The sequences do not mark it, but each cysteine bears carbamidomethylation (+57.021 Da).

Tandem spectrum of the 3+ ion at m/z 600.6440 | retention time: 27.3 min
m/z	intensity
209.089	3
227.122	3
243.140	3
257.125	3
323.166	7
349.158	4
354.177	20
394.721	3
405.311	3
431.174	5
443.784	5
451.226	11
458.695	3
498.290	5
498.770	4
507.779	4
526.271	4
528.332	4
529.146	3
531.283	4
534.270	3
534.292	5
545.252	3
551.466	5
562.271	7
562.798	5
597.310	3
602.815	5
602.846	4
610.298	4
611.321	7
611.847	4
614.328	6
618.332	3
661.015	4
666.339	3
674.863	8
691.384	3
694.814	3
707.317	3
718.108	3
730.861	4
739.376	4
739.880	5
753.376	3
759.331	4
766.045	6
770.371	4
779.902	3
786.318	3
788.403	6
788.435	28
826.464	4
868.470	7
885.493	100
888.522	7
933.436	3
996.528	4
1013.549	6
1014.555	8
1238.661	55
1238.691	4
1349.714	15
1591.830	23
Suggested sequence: (pyro)-QPPQQPQQPPYQKPR
Match confidence: 99%
Mods: cyclisation to pyroglutamate on the N-terminus; Precursor mass error: -0.7 ppm; Explained intensity: 68%; Cleavages seen: 7 of 14; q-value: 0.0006; Source protein: Zona pellucida sperm-binding protein 3 (LOC115197261, A0A673XVQ4); Location: 41-55
Peak labels:
209.089	3	b2
227.122	3	?
243.140	3	?
257.125	3	QQ internal
323.166	7	?
349.158	4	?
354.177	20	PQQ internal
394.721	3	y6++
405.311	3	?
431.174	5	?
443.784	5	?
451.226	11	PPQQ internal
458.695	3	?
498.290	5	?
498.770	4	y8-NH3++
507.779	4	?
526.271	4	?
528.332	4	y4
529.146	3	?
531.283	4	y13+++
534.270	3	?
534.292	5	?
545.252	3	?
551.466	5	?
562.271	7	b5
562.798	5	y9-NH3++
597.310	3	?
602.815	5	?
602.846	4	?
610.298	4	?
611.321	7	y10-NH3++
611.847	4	?
614.328	6	PPYQK internal
618.332	3	?
661.015	4	?
666.339	3	?
674.863	8	?
691.384	3	y5
694.814	3	?
707.317	3	?
718.108	3	?
730.861	4	?
739.376	4	y12-NH3++
739.880	5	y12-NH3++ iso1
753.376	3	?
759.331	4	?
766.045	6	?
770.371	4	?
779.902	3	?
786.318	3	?
788.403	6	?
788.435	28	y6
826.464	4	?
868.470	7	y7-NH3
885.493	100	y7
888.522	7	?
933.436	3	?
996.528	4	y8-NH3
1013.549	6	y8
1014.555	8	y8 iso1
1238.661	55	y10
1238.691	4	?
1349.714	15	y11-NH3
1591.830	23	y13

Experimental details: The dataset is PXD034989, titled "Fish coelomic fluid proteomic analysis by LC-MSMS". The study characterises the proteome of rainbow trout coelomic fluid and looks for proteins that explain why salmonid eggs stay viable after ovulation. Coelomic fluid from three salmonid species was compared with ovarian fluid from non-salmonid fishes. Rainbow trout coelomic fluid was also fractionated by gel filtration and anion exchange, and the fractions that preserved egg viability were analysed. Protein digestion was performed with trypsin. The instrument used was timsTOF Pro.